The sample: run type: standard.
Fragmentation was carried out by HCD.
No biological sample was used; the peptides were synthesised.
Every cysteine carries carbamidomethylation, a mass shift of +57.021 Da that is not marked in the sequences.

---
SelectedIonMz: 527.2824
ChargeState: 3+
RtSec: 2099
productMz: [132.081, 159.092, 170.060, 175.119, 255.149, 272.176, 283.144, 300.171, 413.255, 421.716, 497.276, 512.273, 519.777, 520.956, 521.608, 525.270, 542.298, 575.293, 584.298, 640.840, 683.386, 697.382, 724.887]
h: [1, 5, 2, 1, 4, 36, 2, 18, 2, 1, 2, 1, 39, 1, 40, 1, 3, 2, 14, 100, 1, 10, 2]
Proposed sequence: WILEPVPRQNGDR
Posterior probability: 99%
Modified residues: none
Chemical formula: C70H110N22O20
Monoisotopic mass: 1578.8267 Da
Bond coverage: 6 of 12
Annotated peaks:
159.092	Imm-W
175.119	y1
272.176	a2
300.171	b2
413.255	b3
421.716	y7²⁺
519.777	y9²⁺
521.608	parent-NH3³⁺
542.298	b4
575.293	y10-H2O²⁺
584.298	y10²⁺
640.840	y11²⁺
697.382	y12²⁺